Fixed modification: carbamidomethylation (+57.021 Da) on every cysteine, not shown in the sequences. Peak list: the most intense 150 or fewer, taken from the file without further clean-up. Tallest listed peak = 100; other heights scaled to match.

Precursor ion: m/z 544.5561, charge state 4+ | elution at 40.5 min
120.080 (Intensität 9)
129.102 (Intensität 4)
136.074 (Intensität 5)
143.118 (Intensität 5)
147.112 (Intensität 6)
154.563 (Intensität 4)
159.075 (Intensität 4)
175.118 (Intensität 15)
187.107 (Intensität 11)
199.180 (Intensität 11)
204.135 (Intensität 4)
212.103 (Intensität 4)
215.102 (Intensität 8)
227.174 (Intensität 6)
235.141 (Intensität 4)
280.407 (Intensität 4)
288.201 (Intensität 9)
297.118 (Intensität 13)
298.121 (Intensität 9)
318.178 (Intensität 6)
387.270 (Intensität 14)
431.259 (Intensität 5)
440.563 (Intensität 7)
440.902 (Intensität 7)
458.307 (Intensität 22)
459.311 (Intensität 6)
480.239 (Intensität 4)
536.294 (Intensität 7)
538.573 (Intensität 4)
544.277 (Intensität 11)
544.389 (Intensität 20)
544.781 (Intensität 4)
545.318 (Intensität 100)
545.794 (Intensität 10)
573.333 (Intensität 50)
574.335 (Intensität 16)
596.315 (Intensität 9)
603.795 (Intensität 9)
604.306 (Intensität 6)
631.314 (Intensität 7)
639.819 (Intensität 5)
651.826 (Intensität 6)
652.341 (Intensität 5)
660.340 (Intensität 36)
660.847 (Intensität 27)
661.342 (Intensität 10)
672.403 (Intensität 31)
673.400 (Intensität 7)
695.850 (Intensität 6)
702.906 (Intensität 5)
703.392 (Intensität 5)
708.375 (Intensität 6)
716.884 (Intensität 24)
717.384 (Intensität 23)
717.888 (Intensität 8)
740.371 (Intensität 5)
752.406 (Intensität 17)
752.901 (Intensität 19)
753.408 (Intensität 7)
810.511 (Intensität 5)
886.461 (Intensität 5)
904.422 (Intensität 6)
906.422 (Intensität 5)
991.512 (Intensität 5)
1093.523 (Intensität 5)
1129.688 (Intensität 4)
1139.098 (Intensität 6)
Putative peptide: ILSQHKEHFAQLAVDAVLR (very strong, 99%)
Mass error: -0.3 ppm
Matched intensity: 55%
Cleavages seen: 10 of 18
From protein: T-complex protein 1 subunit beta (cct-2, P47207)
Matched peaks:
175.118: y1
288.201: y2
387.270: y3
458.307: y4
573.333: y5
672.403: y6
227.174: b2
596.315: b10++
660.340: b11++
440.563: b11+++
716.884: b12++
752.406: b13++
651.826: b11-NH3++
708.375: b12-NH3++
886.461: b16-NH3++
199.180: a2
187.107: int(VD-CO)
215.102: int(VD)
120.080: F immonium
440.902: b11+++ 13C
459.311: y4 13C
574.335: y5 13C
660.847: b11++ 13C
673.400: y6 13C
717.384: b12++ 13C
717.888: b12++ 13C2
752.901: b13++ 13C
753.408: b13++ 13C2

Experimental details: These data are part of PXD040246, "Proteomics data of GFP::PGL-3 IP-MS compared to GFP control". The biological source of the sample is Caenorhabditis elegans. Experimental condition: material: embryos; treatment: heat stress (26 °C); extract: GFP-Trap immunoprecipitation. Peptides were produced with trypsin as the protease. MS2 spectra: HCD, acquired on Orbitrap Exploris 480.